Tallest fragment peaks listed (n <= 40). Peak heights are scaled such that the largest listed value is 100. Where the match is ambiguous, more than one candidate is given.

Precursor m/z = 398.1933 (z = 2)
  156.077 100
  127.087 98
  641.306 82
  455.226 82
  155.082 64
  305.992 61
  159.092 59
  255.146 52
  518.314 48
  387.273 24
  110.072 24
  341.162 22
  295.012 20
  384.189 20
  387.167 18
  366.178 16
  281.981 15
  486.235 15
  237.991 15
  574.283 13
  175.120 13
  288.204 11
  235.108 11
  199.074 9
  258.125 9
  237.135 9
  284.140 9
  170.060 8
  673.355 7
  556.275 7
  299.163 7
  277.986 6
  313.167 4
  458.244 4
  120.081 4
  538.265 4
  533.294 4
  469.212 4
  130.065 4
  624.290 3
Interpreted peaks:
y1 156.08
y2 255.15
y3 384.19
y4 455.23
y5 641.31
b2 155.08
b3 341.16
y2-H2O 237.14
y3-H2O 366.18
a2 127.09
a3 313.17
int WA 258.13
int PW 284.14
int WAE 387.17
int WAEV 486.24
immonium H 110.07
immonium W 159.09
Call: GPWAEVH - 98%
Mods: none; Chemical formula: C37H50N10O10; Calculated mass: 794.3711 Da; Explained intensity: 69%; Protein match: Receptor-type tyrosine-protein phosphatase U (PTPRU, Q92729); Residues: 329-335; Stretches of unproven order: G1-P2

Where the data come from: The sample derives from Homo sapiens. Fragmentation by HCD.